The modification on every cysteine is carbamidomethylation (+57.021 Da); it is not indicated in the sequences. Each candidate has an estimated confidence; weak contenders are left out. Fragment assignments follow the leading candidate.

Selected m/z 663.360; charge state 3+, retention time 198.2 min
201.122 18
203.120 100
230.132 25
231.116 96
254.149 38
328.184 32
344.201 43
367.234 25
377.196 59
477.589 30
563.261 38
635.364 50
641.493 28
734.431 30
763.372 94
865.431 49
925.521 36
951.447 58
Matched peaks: 377.196 -> y3; 563.261 -> y5; 763.372 -> y7; 951.447 -> y9; 231.116 -> b2; 344.201 -> b3; 203.120 -> a2; 201.122 -> int IS; 254.149 -> int PGV; 328.184 -> int LVD; 367.234 -> int LPGV
Interpretation: MVLVDLPGVISTVTADMAR, 0.90
Modified residues: none
Calculated monoisotopic mass: 1987.0482 Da
Intensity explained: 71%
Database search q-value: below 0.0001
From protein: Dynamin-like GTPase OPA1, mitochondrial (eat-3, Q18965)
Location: 393-411
Organism: Caenorhabditis elegans
Neutral mass: 1987.058 Da

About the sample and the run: The sample was prepared from Caenorhabditis elegans. Conditions of this sample: material: whole worms; extract: tryptic digest of worm lysate. The digesting enzyme was trypsin. Spectrometer: Q Exactive.